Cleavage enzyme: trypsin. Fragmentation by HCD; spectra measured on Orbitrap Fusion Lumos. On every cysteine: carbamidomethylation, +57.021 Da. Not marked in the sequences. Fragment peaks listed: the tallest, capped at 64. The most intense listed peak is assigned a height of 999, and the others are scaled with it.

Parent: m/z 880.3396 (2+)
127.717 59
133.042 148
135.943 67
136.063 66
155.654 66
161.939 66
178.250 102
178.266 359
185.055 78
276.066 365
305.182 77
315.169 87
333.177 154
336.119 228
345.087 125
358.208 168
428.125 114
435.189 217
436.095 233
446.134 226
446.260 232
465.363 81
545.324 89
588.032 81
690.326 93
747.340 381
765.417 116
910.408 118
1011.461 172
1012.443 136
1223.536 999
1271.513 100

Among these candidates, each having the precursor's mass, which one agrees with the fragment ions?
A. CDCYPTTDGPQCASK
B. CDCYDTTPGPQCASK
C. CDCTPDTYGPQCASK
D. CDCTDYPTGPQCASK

C
The number of matched b and y ions is 5 for A, 5 for B, 8 for C and 6 for D.

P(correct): 0.99
Peak identities: a1 = 133.042, b2 = 276.066, y3 = 305.182, b3 = 436.095, y6 = 690.326, y7 = 747.340, y8 = 910.408, y9 = 1011.461, y11 = 1223.536